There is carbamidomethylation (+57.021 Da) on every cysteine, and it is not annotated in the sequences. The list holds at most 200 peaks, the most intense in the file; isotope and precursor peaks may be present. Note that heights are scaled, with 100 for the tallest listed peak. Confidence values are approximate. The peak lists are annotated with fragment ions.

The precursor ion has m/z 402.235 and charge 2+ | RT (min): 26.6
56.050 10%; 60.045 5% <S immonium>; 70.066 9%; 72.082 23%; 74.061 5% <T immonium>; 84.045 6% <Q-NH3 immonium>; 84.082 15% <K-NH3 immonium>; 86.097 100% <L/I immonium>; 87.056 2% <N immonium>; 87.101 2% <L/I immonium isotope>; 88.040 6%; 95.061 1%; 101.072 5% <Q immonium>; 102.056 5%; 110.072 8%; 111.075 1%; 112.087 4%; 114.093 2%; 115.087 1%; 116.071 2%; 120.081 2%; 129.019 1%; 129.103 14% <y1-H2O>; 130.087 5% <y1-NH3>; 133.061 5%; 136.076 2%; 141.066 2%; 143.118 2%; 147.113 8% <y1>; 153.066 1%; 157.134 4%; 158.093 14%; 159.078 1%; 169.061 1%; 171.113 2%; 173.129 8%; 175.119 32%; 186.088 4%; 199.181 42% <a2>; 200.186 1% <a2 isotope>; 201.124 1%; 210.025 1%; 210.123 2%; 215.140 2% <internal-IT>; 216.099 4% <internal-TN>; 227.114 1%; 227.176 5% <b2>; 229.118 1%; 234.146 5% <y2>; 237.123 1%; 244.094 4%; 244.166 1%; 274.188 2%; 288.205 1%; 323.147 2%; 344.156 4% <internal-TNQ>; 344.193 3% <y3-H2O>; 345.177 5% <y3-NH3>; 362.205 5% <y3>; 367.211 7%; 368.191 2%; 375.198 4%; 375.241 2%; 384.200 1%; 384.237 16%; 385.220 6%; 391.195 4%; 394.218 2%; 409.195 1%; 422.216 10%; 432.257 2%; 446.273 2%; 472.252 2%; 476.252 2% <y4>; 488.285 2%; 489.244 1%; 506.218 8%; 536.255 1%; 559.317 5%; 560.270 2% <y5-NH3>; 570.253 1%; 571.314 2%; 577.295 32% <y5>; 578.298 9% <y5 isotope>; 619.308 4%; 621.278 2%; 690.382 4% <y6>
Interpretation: LITNQSK
Confidence: very high, 99%
PTMs: none | Elemental formula: C34H62N10O12 | Calculated monoisotopic mass: 802.4549 Da | Bond coverage: 6 of 6

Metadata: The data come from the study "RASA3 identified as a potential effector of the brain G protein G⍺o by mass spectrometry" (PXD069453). Material from Mus musculus was analysed. Experimental condition: material: whole brain lysate immunoprecipitate; treatment: anti-Gαo IP, GTPγS; dose: 100 µM nucleotide; extract: gel plug in-gel tryptic digest. The digest was prepared with trypsin. Instrument | Q Exactive Plus.